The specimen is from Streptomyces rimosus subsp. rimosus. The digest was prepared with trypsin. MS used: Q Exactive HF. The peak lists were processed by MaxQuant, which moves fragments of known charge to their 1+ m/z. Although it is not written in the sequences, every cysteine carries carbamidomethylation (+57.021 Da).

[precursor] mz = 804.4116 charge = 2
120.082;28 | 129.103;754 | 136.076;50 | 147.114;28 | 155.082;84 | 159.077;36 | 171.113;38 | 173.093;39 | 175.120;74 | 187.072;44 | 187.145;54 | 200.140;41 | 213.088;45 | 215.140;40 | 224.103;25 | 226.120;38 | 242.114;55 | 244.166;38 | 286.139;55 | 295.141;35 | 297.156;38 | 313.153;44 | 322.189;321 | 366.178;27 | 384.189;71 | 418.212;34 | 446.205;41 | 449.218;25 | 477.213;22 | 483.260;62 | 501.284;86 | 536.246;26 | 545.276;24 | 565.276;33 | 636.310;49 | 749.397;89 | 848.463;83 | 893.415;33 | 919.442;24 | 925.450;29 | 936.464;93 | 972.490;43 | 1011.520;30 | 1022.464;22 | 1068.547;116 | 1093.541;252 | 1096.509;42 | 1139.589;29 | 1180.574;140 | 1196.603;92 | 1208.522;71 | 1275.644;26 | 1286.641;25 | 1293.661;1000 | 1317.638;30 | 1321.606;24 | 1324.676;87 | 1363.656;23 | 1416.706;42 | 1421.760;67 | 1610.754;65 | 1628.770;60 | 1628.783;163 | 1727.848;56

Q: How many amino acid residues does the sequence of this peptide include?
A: Length: 16 residues.

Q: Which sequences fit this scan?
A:
1. DAKPGAGYVLAAGDFR, probability 0.99

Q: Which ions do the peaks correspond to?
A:
imm F 120.082
imm Y 136.076
int. PG 155.082
a2 159.077
y1 175.120
b2 187.072
int. AK 200.140
int. PGA 226.120
b3-H2O 297.156
y2 322.189
int. PGAGY 446.205
y4-NH3 477.213
int. PGAGYV 545.276
y5 565.276
y6 636.310
y7 749.397
y8 848.463
y9 1011.520
y10 1068.547
y11 1139.589
y12 1196.603
y13-H2O 1275.644
b14 1286.641
y13 1293.661
y14 1421.760

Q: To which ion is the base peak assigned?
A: m/z 1293.661 is assigned as y13, that is, the last 13 residues (PGAGYVLAAGDFR), charge 1+.

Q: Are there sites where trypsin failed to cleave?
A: None.

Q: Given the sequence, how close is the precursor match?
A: Against the calculated m/z of 804.4125, the error is -1.1 ppm.